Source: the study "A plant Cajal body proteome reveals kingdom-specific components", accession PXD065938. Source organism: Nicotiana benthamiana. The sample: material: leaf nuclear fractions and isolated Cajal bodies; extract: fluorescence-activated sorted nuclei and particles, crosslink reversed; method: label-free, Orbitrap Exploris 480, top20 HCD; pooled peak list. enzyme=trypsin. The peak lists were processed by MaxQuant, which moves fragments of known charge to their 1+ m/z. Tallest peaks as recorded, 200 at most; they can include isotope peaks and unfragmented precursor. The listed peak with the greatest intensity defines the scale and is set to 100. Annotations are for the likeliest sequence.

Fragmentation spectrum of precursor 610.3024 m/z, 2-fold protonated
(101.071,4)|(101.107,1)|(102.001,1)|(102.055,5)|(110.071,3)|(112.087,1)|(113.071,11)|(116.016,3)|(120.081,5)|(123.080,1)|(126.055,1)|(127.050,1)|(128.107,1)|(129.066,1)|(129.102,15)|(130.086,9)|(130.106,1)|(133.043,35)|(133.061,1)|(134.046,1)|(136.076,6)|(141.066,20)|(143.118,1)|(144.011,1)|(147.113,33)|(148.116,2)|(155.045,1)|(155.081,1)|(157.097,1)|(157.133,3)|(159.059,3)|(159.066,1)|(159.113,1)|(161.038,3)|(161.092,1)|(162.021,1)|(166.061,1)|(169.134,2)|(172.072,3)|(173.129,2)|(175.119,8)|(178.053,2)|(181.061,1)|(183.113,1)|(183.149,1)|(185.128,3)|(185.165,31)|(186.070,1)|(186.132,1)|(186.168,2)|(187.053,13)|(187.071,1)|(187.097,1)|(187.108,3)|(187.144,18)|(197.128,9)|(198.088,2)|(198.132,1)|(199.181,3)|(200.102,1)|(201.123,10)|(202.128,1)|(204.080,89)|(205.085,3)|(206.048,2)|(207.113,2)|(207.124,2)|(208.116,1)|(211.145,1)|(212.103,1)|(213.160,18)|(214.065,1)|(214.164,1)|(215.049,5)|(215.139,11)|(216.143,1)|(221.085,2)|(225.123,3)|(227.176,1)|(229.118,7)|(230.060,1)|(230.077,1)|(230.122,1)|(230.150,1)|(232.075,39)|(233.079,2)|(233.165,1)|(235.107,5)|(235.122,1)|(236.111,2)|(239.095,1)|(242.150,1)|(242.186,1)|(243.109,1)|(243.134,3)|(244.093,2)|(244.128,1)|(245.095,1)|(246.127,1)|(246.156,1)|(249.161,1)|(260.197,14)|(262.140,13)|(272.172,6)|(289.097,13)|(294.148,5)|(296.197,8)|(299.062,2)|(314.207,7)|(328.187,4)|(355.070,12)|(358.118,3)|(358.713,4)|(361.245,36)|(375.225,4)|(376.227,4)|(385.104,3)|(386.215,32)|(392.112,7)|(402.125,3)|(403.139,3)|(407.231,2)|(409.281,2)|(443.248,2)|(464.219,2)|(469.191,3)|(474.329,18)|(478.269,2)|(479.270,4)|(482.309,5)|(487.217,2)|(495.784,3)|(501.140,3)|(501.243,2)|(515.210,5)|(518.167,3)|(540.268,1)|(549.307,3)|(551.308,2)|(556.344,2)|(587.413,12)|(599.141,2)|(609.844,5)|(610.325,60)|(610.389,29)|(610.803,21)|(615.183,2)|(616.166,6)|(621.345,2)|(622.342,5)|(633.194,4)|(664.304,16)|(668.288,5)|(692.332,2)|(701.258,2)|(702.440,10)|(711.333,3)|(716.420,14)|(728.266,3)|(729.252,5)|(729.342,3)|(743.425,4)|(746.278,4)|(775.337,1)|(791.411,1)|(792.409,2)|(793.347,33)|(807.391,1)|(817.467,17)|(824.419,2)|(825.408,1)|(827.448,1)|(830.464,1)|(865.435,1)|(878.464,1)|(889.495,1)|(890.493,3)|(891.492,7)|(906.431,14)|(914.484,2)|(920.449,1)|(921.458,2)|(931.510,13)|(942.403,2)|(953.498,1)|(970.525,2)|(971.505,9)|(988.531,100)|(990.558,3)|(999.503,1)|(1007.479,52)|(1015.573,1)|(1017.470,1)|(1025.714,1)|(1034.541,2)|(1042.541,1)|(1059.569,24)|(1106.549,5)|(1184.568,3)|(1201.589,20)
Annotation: 147.113 -> y1+, 260.197 -> y2+, 361.245 -> y3+, 474.329 -> y4+, 587.413 -> y5+, 702.440 -> y6+, 817.467 -> y7+, 931.510 -> y8+, 988.531 -> y9+, 1059.569 -> y10+, 232.075 -> b2+, 289.097 -> b3+, 403.139 -> b4+, 518.167 -> b5+, 633.194 -> b6+, 746.278 -> b7+, 129.102 -> y1-H2O+, 130.086 -> y1-NH3+, 242.186 -> y2-H2O+, 914.484 -> y8-NH3+, 970.525 -> y9-H2O+, 971.505 -> y9-NH3+, 1042.541 -> y10-NH3+, 214.065 -> b2-H2O+, 501.140 -> b5-NH3+, 615.183 -> b6-H2O+, 616.166 -> b6-NH3+, 728.266 -> b7-H2O+, 729.252 -> b7-NH3+, 942.403 -> b9-H2O+, 133.043 -> a1+, 204.080 -> a2+, 101.071 -> int. AG-CO, 129.066 -> int. AG, 172.072 -> int. GN, 187.144 -> int. IT-CO, 197.128 -> int. IT-H2O, 199.181 -> int. II-CO, 201.123 -> int. DI-CO, 215.139 -> int. IT, 227.176 -> int. II, 229.118 -> int. DI, 230.077 -> int. ND, 243.109 -> int. AGN, 402.125 -> int. GNDD, 443.248 -> int. DIIT, 101.107 -> K immonium, 130.106 -> y1-H2O+ isotope, 134.046 -> a1+ isotope, 148.116 -> y1+ isotope, 198.132 -> int. IT-H2O isotope, 202.128 -> int. DI-CO isotope, 205.085 -> a2+ isotope, 216.143 -> int. IT isotope, 230.122 -> int. DI isotope, 233.079 -> b2+ isotope
Leading candidate: C[Carbamidomethyl]AGNDDIITLK (0.65); or C[Carbamidomethyl]AGNDDIITIK (0.35)
The I/L forms fit the peaks equally well.
Neutral mass: 1218.590 Da